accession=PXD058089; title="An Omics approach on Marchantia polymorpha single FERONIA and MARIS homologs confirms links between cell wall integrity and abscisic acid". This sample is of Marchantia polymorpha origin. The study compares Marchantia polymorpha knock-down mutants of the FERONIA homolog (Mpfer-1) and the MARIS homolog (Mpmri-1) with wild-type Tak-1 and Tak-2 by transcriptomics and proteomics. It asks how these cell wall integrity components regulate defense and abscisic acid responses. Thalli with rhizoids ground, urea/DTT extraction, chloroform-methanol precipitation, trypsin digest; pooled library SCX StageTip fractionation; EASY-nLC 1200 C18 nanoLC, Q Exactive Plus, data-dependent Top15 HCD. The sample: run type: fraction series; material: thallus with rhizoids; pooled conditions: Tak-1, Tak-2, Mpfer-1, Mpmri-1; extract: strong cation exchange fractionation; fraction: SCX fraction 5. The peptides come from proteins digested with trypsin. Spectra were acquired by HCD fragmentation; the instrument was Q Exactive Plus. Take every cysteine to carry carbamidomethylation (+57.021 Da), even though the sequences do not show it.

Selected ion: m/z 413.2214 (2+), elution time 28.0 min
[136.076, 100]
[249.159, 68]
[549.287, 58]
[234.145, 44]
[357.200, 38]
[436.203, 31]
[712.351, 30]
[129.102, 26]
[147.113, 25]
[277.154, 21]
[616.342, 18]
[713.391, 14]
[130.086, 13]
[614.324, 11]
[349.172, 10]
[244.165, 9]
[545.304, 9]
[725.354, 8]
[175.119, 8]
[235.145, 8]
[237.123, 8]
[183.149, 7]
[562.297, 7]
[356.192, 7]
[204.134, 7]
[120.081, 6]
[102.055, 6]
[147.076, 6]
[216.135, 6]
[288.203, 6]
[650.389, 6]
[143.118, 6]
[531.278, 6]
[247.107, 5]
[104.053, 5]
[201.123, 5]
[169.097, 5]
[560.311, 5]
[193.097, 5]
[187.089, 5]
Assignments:
- y1 +K, 147.113
- y2 +S, 234.145
- y3 +D, 349.172
- y4 +S, 436.203
- y5 +I, 549.287
- y6 +Y, 712.351
- b2 +LY, 277.154
- y1-H2O, 129.102
- y1-NH3, 130.086
- y2-H2O, 216.135
- y5-H2O, 531.278
- a2, 249.159
- int IS, 201.123
- Imm-Y, 136.076
Plausible peptides:
1) LYISDSK (very strong, 99%)
Molecular formula: C37H60N8O13
Calculated mass: 824.4280 Da
Explained intensity: 66%
Bonds covered: 6 of 6
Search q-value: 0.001
Neutral mass: 824.428 Da